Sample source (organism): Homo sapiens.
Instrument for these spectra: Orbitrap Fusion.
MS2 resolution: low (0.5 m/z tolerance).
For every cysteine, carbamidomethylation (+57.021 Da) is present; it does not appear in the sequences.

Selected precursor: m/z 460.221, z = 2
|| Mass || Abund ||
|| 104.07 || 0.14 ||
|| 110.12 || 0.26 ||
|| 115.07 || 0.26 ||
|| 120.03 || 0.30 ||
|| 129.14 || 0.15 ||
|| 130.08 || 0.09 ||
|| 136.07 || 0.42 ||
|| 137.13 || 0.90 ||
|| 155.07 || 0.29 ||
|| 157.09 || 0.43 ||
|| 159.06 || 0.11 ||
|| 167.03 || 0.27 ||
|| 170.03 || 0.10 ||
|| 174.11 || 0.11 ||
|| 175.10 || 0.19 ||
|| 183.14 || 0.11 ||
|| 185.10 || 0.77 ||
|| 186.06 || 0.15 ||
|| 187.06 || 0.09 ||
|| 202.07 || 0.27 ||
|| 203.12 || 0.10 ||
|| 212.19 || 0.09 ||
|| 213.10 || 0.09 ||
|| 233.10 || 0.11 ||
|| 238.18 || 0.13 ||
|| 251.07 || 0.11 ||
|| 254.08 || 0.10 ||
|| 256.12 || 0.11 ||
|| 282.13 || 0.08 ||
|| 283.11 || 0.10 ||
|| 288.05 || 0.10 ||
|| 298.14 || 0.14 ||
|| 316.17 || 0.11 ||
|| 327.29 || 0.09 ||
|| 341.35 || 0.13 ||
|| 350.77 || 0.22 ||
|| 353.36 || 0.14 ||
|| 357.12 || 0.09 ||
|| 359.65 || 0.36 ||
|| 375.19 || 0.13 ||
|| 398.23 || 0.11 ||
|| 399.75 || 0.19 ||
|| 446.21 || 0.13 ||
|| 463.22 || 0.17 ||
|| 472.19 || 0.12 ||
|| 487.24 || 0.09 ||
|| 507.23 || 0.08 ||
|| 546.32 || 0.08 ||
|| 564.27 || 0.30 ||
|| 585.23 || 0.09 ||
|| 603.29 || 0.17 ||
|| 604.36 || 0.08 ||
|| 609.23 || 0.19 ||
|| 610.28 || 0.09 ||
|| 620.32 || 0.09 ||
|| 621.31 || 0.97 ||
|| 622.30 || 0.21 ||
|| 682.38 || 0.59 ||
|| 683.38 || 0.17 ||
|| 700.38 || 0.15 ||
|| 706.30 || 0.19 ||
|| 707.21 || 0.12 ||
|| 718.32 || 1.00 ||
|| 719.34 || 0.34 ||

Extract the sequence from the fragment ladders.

Precursor m/z 460.221 at 2+ works out to 918.427 Da neutral mass.

y-ion series, C-terminus onward, starting at 19.018 (water plus a proton):
y 185.10: +166.08 = an unread stretch
y 316.17: +131.07 = M
y 463.22: +147.05 = F
y 564.27: +101.05 = T
y 621.31: +57.04 = G
y 718.32: +97.01 = P
Spacing between the final y ion and MH+: 201.11 = a gap that could be N + S

Putting the steps together: <gap 201.11>PGTFM<gap 166.08>. This is not a full sequence.

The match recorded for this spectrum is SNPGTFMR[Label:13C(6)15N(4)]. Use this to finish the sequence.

The gap of 201.11 is SN, calculated 201.075.
The gap of 166.08 is R[Label:13C(6)15N(4)], calculated 166.109.
The whole peptide comes to 918.426 Da, against 918.427 measured.

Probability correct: 99%
Assignments:
104.07	immonium M
120.03	immonium F
174.11	a2
185.10	y1
202.07	b2
282.13	b3-17
298.14	y2-18
316.17	y2
359.65	y6(2+)
446.21	y3-17
463.22	y3
564.27	y4
603.29	y5-18
621.31	y5
622.30	y5 M+1
700.38	y6-18
718.32	y6
719.34	y6 M+1